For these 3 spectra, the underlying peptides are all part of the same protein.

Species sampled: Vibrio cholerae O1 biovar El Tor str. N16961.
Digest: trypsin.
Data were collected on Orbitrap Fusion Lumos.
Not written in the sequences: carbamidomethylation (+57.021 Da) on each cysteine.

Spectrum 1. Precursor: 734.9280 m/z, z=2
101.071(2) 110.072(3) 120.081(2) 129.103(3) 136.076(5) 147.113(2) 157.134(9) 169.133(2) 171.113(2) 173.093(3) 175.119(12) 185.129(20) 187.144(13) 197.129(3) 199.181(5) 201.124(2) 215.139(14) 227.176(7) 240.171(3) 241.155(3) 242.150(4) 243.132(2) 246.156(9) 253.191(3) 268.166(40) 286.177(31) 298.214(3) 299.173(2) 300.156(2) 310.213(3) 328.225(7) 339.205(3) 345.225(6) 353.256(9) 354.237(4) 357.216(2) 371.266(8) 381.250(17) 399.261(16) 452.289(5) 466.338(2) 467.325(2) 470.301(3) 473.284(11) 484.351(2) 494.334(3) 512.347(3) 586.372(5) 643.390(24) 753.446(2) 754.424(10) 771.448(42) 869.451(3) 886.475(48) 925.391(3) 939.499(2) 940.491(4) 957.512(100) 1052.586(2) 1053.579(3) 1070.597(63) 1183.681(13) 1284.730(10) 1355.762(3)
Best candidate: IATLLADQGIQVAR (0.99)
Marked peaks: 101.071 is immonium Q, 157.134 is a(2), 171.113 is int. GI, 173.093 is int. AT, 175.119 is y(1), 185.129 is b(2), 187.144 is int. TL-CO, 197.129 is int. TL-H2O, 199.181 is int. LL-CO, 215.139 is int. TL, 227.176 is int. LL, 242.150 is int. IQ, 246.156 is y(2), 268.166 is b(3)-H2O, 286.177 is b(3), 298.214 is int. LLA, 299.173 is int. QGI, 300.156 is int. LAD, 310.213 is int. TLL-H2O, 328.225 is int. TLL, 345.225 is y(3), 371.266 is a(4), 381.250 is b(4)-H2O, 399.261 is b(4), 473.284 is y(4), 484.351 is a(5), 494.334 is b(5)-H2O, 512.347 is b(5), 586.372 is y(5), 643.390 is y(6), 754.424 is y(7)-NH3, 771.448 is y(7), 869.451 is y(8)-NH3, 886.475 is y(8), 939.499 is y(9)-H2O, 940.491 is y(9)-NH3, 957.512 is y(9), 1052.586 is y(10)-H2O, 1053.579 is y(10)-NH3, 1070.597 is y(10), 1183.681 is y(11), 1284.730 is y(12), 1355.762 is y(13)

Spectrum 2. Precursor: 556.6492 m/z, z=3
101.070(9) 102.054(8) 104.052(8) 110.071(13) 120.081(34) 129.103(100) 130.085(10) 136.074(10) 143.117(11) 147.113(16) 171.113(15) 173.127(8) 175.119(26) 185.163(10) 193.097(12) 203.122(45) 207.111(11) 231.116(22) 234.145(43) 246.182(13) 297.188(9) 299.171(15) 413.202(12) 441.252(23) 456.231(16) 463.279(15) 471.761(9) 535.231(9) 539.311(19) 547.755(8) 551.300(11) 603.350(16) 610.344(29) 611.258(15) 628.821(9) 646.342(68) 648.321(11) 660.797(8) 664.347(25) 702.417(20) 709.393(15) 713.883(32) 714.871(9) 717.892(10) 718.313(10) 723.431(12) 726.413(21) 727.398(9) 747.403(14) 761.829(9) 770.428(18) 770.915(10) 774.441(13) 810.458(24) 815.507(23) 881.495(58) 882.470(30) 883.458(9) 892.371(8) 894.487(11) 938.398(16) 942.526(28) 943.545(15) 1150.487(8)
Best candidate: KLVAAENPAKPLSDSK (0.99)
Marked peaks: 102.054 is immonium E, 129.103 is y(1)-H2O, 130.085 is y(1)-NH3, 147.113 is y(1), 234.145 is y(2), 413.202 is int. PLSD, 471.761 is y(9)(2+), 628.821 is y(12)(2+), 646.342 is y(6), 664.347 is y(13)(2+), 709.393 is b(7)-NH3, 713.883 is y(14)(2+), 717.892 is b(14)(2+), 726.413 is b(7), 770.428 is y(15)(2+), 774.441 is y(7), 942.526 is y(9)

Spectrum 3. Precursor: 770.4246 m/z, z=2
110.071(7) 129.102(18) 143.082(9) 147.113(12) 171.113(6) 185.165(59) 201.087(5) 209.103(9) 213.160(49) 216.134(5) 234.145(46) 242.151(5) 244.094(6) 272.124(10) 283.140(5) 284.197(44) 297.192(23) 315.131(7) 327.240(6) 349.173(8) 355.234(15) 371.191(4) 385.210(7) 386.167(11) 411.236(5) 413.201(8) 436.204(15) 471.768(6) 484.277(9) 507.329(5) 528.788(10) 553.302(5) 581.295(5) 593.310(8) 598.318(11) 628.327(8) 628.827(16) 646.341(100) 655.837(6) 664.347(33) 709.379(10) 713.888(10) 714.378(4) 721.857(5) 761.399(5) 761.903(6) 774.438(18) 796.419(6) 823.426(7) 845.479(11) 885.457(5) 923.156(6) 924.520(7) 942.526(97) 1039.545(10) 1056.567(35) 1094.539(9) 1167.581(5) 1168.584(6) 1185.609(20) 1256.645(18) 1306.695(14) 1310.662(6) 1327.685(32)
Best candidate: LVAAENPAKPLSDSK (0.99)
Marked peaks: 129.102 is y(1)-H2O, 143.082 is int. AA, 147.113 is y(1), 171.113 is int. VA, 185.165 is a(2), 201.087 is int. AE, 213.160 is b(2), 216.134 is y(2)-H2O, 234.145 is y(2), 242.151 is int. VAA, 244.094 is int. EN, 272.124 is int. AAE, 283.140 is int. NPA, 284.197 is b(3), 297.192 is int. PAK, 315.131 is int. AEN, 327.240 is a(4), 349.173 is y(3), 355.234 is b(4), 371.191 is int. VAAE, 386.167 is int. AAEN, 411.236 is int. NPAK, 413.201 is int. PLSD, 436.204 is y(4), 471.768 is y(9)(2+), 484.277 is b(5), 507.329 is int. PAKPL, 528.788 is y(10)(2+), 581.295 is b(6)-NH3, 593.310 is y(11)(2+), 598.318 is b(6), 628.327 is y(6)-H2O, 628.827 is y(12)(2+), 646.341 is y(6), 655.837 is y(13)-NH3(2+), 664.347 is y(13)(2+), 713.888 is y(14)(2+), 761.903 is p-NH3(2+), 774.438 is y(7), 845.479 is y(8), 924.520 is y(9)-H2O, 942.526 is y(9), 1039.545 is y(10)-NH3, 1056.567 is y(10), 1168.584 is y(11)-NH3, 1185.609 is y(11), 1256.645 is y(12), 1306.695 is b(13), 1310.662 is y(13)-NH3, 1327.685 is y(13)

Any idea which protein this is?
RNA polymerase sigma-54 factor (VC_2529, Q9KP49).

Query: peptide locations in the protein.
KLVAAENPAKPLSDSK (436-451), LVAAENPAKPLSDSK (437-451), IATLLADQGIQVAR (452-465).

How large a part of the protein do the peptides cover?
Residue count: 30 covered of 487 total (6%).